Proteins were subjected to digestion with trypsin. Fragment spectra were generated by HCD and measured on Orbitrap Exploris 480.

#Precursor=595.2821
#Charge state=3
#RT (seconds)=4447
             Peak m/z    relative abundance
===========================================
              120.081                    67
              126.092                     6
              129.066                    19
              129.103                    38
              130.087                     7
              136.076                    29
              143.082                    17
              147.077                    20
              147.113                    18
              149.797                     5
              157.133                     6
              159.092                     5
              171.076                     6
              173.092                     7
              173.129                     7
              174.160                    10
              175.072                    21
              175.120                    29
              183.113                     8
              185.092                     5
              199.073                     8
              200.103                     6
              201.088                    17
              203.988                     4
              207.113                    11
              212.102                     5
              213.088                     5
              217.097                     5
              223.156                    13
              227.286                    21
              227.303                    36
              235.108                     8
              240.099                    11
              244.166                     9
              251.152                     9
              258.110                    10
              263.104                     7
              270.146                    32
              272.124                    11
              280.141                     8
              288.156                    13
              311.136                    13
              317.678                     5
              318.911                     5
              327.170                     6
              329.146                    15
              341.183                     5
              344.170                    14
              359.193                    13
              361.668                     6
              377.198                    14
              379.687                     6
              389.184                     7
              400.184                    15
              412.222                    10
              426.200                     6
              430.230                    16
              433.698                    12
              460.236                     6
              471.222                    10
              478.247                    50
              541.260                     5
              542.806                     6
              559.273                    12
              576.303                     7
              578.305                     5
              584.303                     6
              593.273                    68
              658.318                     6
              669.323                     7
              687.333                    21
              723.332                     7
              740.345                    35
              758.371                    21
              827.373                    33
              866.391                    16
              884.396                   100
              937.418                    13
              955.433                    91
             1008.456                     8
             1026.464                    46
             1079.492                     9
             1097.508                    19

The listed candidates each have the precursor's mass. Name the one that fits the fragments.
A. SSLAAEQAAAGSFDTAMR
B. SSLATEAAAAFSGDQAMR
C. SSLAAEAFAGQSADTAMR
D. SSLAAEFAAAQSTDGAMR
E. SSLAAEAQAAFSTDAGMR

Choice A (SSLAAEQAAAGSFDTAMR). b and y ion matches: 17 for A, 6 for B, 9 for C, 7 for D and 10 for E.

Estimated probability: 99%
Peak annotations: 884.396 -> y8, 955.433 -> y9, 593.273 -> y5, 120.081 -> imm F, 478.247 -> y4, 1026.464 -> y10, 740.345 -> y6, 827.373 -> y7, 270.146 -> b3-H2O, 175.120 -> y1, 175.072 -> b2, 687.333 -> b7, 758.371 -> b8, 147.077 -> a2, 129.066 -> internal AG, 1097.508 -> y11, 201.088 -> internal AE, 143.082 -> internal AA, 430.230 -> b5, 866.391 -> y8-H2O, 329.146 -> internal AEQ, 400.184 -> internal AAEQ, 377.198 -> y3, 311.136 -> internal AEQ-H2O, 288.156 -> b3, 937.418 -> y9-H2O, 359.193 -> b4, 559.273 -> b6, 433.698 -> y8-H2O++, 207.113 -> internal SF-CO, 272.124 -> internal AAE, 240.099 -> internal EQ-H2O, 258.110 -> internal EQ, 412.222 -> b5-H2O, 1079.492 -> y11-H2O, 1008.456 -> y10-H2O, 235.108 -> internal SF, 669.323 -> b7-H2O, 263.104 -> internal FD, 173.092 -> internal TA, 361.668 -> y6-H2O++, 460.236 -> y4-H2O, 200.103 -> internal QA, 341.183 -> b4-H2O, 217.097 -> internal SF-H2O, 541.260 -> b6-H2O